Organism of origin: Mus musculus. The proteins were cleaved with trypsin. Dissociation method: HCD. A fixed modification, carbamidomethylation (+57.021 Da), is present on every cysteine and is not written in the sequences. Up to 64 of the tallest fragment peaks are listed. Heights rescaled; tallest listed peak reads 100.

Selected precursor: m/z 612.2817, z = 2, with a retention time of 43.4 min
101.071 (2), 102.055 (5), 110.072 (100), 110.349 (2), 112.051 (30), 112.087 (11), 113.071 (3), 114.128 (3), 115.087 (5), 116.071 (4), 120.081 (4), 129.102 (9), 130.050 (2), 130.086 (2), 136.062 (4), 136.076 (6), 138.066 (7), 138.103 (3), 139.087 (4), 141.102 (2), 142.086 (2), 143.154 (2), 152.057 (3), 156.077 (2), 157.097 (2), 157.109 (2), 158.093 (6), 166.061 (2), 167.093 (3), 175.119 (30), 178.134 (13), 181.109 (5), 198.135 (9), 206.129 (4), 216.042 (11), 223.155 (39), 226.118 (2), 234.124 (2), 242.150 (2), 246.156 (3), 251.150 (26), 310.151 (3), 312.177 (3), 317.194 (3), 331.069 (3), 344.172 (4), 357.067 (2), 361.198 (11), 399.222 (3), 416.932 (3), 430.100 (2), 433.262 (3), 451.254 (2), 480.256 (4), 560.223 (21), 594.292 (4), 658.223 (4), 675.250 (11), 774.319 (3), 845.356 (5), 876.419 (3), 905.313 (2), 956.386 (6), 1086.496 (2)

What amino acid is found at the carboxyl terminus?
R, arginine.

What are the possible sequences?
1) HLQAVDY[+79.9663]AAR, 0.99

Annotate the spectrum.
y1 = 175.119, y2 = 246.156, y3 = 317.194, y4 = 560.223, y5 = 675.250, y6 = 774.319, y7 = 845.356, y9 = 1086.496, b2 = 251.150, y1-H2O = 157.109, y1-NH3 = 158.093, y5-NH3 = 658.223, y8-NH3 = 956.386, b3-H2O = 361.198, a2 = 223.155, internal LQ = 242.150, internal DY[+79.9663]A = 430.100, Q immonium = 101.071, H immonium = 110.072, R-NH3 immonium = 112.087, Y immonium = 136.076, Y(ph) immonium = 216.042